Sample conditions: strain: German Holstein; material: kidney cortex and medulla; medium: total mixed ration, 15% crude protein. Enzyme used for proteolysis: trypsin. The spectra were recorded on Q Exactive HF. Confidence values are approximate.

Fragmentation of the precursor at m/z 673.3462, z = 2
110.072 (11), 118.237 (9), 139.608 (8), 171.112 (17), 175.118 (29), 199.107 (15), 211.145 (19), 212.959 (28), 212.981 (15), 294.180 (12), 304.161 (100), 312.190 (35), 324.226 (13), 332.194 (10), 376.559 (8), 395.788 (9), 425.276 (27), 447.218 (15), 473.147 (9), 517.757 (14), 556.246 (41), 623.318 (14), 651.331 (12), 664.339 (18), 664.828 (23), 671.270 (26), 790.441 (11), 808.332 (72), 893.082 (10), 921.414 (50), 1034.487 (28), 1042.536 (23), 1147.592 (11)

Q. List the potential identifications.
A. TPILLHDHDER
Chance of being right: 99%
Lower-ranked matches: n/a

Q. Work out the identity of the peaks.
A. [(110.07, "imm. H"), (171.11, "a2"), (175.12, "y1"), (199.11, "b2"), (211.15, "internal PI"), (294.18, "b3-H2O"), (304.16, "y2"), (312.19, "b3"), (324.23, "internal PIL"), (425.28, "b4"), (517.76, "y8++"), (556.25, "y4"), (664.34, "p-H2O++"), (664.83, "p-NH3++"), (671.27, "y5"), (790.44, "b7"), (808.33, "y6"), (921.41, "y7"), (1034.49, "y8"), (1042.54, "b9"), (1147.59, "y9")]

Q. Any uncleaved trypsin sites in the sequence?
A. No missed sites.

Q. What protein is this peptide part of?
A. N-acyl-aliphatic-L-amino acid amidohydrolase (ACY1, F1MR63), residues 385 to 395.

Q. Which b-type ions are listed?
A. b2, b3, b4, b7 and b9.

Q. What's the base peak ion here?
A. The signal at m/z 304.161 corresponds to y2, namely the last 2 residues (ER), charge 1+.